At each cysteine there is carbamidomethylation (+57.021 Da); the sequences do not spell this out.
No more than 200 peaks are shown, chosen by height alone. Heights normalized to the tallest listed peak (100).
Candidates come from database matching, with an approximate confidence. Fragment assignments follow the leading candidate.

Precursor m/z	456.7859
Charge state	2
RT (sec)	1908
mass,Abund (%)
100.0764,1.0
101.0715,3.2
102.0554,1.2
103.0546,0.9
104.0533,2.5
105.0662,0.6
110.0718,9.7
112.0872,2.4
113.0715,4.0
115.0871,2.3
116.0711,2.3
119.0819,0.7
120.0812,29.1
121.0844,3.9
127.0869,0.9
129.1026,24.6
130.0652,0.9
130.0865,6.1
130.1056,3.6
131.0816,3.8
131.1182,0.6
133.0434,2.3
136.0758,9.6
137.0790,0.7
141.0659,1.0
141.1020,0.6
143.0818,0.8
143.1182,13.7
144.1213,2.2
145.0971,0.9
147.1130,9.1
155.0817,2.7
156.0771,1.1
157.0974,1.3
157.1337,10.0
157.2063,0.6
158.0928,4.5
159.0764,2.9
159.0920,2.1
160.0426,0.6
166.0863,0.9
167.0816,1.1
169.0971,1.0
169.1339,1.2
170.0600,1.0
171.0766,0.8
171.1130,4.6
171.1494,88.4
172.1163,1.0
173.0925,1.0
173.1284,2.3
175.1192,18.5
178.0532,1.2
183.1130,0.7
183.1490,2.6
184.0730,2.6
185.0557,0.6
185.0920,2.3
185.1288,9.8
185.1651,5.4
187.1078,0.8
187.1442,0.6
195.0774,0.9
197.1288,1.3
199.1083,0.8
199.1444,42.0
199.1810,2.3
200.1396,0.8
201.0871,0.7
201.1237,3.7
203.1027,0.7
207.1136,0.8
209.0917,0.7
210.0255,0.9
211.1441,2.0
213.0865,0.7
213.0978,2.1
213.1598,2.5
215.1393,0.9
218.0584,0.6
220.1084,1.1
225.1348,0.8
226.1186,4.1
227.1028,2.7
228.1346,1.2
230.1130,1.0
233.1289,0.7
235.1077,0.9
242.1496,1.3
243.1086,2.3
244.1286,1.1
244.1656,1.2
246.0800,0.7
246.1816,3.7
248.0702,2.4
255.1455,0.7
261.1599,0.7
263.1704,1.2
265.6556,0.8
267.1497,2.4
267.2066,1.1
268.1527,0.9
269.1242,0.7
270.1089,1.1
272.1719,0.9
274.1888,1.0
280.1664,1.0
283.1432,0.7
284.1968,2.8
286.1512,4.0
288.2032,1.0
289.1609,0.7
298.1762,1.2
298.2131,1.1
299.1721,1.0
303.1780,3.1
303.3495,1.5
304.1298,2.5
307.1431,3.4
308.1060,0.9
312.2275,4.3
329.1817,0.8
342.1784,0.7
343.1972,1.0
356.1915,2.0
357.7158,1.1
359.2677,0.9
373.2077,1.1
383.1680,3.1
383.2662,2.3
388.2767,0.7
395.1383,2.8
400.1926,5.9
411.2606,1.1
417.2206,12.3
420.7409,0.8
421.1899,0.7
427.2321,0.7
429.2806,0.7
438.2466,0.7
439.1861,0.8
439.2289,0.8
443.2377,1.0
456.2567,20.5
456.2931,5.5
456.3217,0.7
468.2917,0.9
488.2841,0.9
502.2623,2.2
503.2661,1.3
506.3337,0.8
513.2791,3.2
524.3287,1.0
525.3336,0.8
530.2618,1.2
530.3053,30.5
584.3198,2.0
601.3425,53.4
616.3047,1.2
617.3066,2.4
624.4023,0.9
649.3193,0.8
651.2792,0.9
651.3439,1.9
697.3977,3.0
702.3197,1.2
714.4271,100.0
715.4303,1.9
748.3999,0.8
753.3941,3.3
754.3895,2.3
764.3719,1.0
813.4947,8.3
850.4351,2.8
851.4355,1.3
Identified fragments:
175.1192	y1
303.1780	y2
417.2206	y3
530.3053	y4
265.6556	y4++
601.3425	y5
714.4271	y6
357.7158	y6++
813.4947	y7
199.1444	b2
312.2275	b3
383.2662	b4
158.0928	y1-NH3
286.1512	y2-NH3
400.1926	y3-NH3
513.2791	y4-NH3
584.3198	y5-NH3
697.3977	y6-NH3
171.1494	a2
157.1337	internal LA-CO
185.1288	internal LA
185.1651	internal VL-CO
200.1396	internal LN-CO
213.1598	internal VL
228.1346	internal LN
243.1086	internal NQ
284.1968	internal VLA
298.2131	internal LAL
299.1721	internal ALN
356.1915	internal LNQ
427.2321	internal ALNQ
101.0715	imm(Q)
112.0872	imm(R-NH3)
715.4303	y6 isotope
Peptide matches:
1. VVLALNQR: 0.99
PTMs: none; Molecular formula: C40H73N13O11; Calculated monoisotopic mass: 911.5553 Da; Mass error: +2.2 ppm; Explained intensity: 58%; Measured neutral mass: 911.557 Da; Stretches of unproven order: none

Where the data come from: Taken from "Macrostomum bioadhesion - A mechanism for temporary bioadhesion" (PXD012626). The sample originates from Macrostomum lignano. Experimental condition: strain: DV1; material: tail tissue; extract: deglycosylated. Enzyme: trypsin. The measurements used Q Exactive as the mass spectrometer and HCD for fragmentation.